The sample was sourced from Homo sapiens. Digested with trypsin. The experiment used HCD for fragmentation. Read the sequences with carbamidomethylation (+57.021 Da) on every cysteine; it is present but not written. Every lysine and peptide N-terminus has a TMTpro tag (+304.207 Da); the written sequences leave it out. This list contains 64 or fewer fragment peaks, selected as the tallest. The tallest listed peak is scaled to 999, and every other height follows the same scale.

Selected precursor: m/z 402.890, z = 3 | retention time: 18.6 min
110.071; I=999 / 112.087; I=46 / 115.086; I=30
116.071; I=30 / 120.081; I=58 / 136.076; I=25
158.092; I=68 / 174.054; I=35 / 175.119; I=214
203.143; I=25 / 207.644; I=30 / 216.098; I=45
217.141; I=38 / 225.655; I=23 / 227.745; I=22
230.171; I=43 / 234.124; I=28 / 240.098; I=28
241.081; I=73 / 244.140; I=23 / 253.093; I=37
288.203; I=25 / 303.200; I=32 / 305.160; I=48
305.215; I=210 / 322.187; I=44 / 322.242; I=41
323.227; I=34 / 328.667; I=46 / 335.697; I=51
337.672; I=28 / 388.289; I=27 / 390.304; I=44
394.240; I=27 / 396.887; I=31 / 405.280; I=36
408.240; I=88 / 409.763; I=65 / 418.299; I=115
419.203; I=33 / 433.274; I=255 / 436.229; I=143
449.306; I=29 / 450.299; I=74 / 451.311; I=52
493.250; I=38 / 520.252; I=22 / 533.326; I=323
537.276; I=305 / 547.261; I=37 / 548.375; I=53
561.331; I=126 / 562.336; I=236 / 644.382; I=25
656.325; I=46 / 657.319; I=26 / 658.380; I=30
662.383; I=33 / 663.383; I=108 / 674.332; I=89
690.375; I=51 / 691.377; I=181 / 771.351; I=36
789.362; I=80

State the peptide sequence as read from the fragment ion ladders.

At charge 3+, a precursor m/z of 402.890 gives a neutral mass of 1205.648 Da.

Reading the y ions from the C-terminus, with water plus a proton (19.018) as the start:
y1 175.119: +156.101 = R
y2 322.187: +147.068 = F
y3 436.229: +114.042 = N
y4 537.276: +101.047 = T
y5 674.332: +137.056 = H
y6 789.362: +115.030 = D
From: last y ion; to: whole peptide (MH+); difference: 417.29 = L/I with the terminal +304.21

b ions, from the N-terminus, starting at a proton (1.007):
b1 418.299: +417.292 = L/I with the terminal +304.21
b2 533.326: +115.027 = D

Assigned peptide LDHTNFR, theoretical mass 1205.648 Da. The mass differences alone cannot distinguish L from I.

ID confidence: high, 99%
Peak identities: 110.071 immonium H | 112.087 immonium R-NH3 | 120.081 immonium F | 158.092 y1-NH3 | 175.119 y1 | 216.098 internal TN | 253.093 internal DH | 305.160 y2-NH3 | 305.215 cleaved tag | 322.187 y2 | 328.667 y5-H2O^2 | 335.697 b3^2 | 337.672 y5^2 | 390.304 a1 | 396.887 precursor-H2O^3 | 418.299 b1 | 419.203 y3-NH3 | 436.229 y3 | 520.252 y4-NH3 | 533.326 b2 | 537.276 y4 | 656.325 y5-H2O | 674.332 y5 | 771.351 y6-H2O | 789.362 y6